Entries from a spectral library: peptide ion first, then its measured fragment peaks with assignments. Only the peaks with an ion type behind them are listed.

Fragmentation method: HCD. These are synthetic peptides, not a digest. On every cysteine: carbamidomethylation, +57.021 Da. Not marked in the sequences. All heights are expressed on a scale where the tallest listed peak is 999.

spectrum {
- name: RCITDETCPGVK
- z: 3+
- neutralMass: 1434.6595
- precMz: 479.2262
129.102=335 "y1-18";
130.086=93 "y1-17";
133.043=138 "C(cam) immonium";
147.113=167 "y1";
254.151=107 "internal PGV";
257.133=108 "b4-18^2";
266.138=217 "b4^2";
303.202=122 "y3";
317.139=271 "b2";
400.255=999 "y4";
402.227=283 "a3";
430.223=466 "b3";
513.262=134 "b4-18";
531.269=229 "b4";
560.285=322 "y5";
618.299=737 "a5";
646.297=761 "b5";
661.333=381 "y6";
772.363=136 "y7-18";
775.339=281 "b6";
790.379=139 "y7";
905.404=129 "y8"
}
Confidence: almost certain

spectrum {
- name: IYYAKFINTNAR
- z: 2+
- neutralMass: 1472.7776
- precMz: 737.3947
136.076=317 "Y immonium";
175.119=124 "y1";
200.139=130 "internal AK";
207.113=34 "internal YA-28";
235.107=30 "internal YA";
246.155=22 "y2";
249.159=497 "a2";
277.154=544 "b2";
299.138=70 "internal YY-28";
327.132=78 "internal YY";
360.198=23 "y3";
363.202=46 "internal YAK";
398.168=50 "internal YYA";
440.217=235 "b3";
461.245=56 "y4";
473.760=21 "y8-17^2";
482.271=178 "y8^2";
510.271=59 "internal YAKF";
511.253=59 "b4";
517.789=113 "y9^2";
558.266=21 "y5-17";
575.289=247 "y5";
599.322=207 "y10^2";
680.853=162 "y11^2";
688.373=431 "y6";
728.391=40 "parent-18^2";
728.892=51 "parent-18^2+i";
768.407=19 "b6-18";
786.417=81 "b6";
818.417=33 "y7-17";
835.440=999 "y7";
946.507=30 "y8-17";
963.536=455 "y8";
1017.550=21 "y9-17";
1034.574=386 "y9";
1180.599=23 "y10-17";
1197.637=328 "y10";
1360.708=27 "y11"
}
Confidence: almost certain

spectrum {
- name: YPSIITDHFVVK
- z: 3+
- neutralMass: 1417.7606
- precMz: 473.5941
110.071=44 "H immonium";
120.081=31 "F immonium";
129.102=99 "y1-18";
130.086=88 "y1-17";
136.076=999 "Y immonium";
147.113=151 "y1";
157.097=53 "internal PS-28";
167.082=33 "internal PS-18";
173.129=203 "y3^2";
185.092=139 "internal PS";
201.123=101 "internal SI";
233.128=157 "a2";
246.181=92 "y2";
261.124=111 "b2";
280.166=88 "internal PSI-18";
298.176=120 "internal PSI";
314.208=22 "internal SII";
315.192=65 "y5^2";
345.250=42 "y3";
348.156=22 "b3";
411.261=46 "internal PSII";
419.240=867 "y11^3";
423.230=71 "y7^2";
464.233=47 "b8^2";
467.921=27 "parent-17^3";
470.763=23 "y8-18^2";
479.772=260 "y8^2";
492.323=82 "y4";
501.210=24 "internal TDHF";
536.313=115 "y9^2";
537.766=57 "b9^2";
570.824=43 "y10-18^2";
579.829=353 "y10^2";
619.352=47 "y11-18^2";
627.337=32 "internal PSIITD";
628.356=509 "y11^2";
744.405=96 "y6";
827.443=24 "y7-18";
845.452=326 "y7";
958.536=250 "y8";
1071.619=48 "y9";
1158.650=56 "y10"
}
Confidence: almost certain